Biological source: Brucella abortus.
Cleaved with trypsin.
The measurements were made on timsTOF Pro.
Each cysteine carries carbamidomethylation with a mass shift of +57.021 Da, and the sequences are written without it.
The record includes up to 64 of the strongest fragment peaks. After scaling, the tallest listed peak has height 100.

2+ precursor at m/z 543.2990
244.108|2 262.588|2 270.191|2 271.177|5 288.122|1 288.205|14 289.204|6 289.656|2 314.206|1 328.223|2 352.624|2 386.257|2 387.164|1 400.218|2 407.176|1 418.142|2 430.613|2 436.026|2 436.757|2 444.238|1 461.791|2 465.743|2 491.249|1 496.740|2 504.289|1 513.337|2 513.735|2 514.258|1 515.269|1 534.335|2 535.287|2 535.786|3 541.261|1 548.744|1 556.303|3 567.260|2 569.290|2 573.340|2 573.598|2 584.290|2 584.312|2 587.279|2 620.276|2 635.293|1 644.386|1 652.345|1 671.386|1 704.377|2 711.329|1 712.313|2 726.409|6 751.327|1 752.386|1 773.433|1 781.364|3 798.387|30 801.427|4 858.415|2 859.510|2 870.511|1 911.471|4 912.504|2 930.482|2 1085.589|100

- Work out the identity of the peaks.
  y2 +LR at 288.205 | y5 +AVD at 573.340 | y6 +M at 704.377 | y7 +P at 801.427 | b5 at 584.290 | b7 +VD at 798.387 | b8 +L at 911.471 | y2-H2O at 270.191 | y2-NH3 at 271.177 | y5-NH3 at 556.303 | b5-NH3 at 567.260 | b7-NH3 at 781.364 | parent at 1085.589

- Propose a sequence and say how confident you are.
  RQPMAVDLR
Conf.: 0.99